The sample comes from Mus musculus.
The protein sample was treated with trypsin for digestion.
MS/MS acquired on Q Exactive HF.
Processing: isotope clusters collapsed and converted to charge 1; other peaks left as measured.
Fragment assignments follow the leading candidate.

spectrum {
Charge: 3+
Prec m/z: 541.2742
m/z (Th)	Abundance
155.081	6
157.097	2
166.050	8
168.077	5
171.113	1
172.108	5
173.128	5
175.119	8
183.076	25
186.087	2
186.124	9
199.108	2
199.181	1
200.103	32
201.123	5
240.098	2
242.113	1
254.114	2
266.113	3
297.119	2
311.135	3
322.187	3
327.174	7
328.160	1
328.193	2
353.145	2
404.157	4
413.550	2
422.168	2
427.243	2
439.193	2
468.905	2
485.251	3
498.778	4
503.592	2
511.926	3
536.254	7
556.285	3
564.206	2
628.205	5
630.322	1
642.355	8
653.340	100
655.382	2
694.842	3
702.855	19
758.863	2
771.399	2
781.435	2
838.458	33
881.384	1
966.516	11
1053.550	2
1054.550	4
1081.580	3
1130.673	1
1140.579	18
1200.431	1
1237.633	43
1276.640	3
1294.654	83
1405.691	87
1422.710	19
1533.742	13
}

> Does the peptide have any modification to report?
None.

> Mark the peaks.
- 175.119: y1 +R
- 322.187: y2 +F
- 485.251: y3 +Y
- 556.285: y4 +A
- 653.340: y5 +P
- 327.174: y5(2+)
- 781.435: y6 +K
- 838.458: y7 +G
- 966.516: y8 +Q
- 1053.550: y9 +S
- 1140.579: y10 +S
- 1237.633: y11 +P
- 1294.654: y12 +G
- 1422.710: y13 +Q
- 200.103: b2 +AQ
- 328.160: b3 +Q
- 1276.640: y12-H2O
- 1405.691: y13-NH3
- 702.855: y13-H2O(2+)
- 1533.742: y14-NH3
- 183.076: b2-NH3
- 311.135: b3-NH3
- 172.108: a2
- 155.081: internal-GP
- 186.087: internal-QG
- 186.124: internal-GK
- 242.113: internal-GPS

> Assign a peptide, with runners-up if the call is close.
AQQGPSSQGKPAYFR, 99%

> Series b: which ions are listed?
b2 and b3.

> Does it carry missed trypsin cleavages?
None were missed.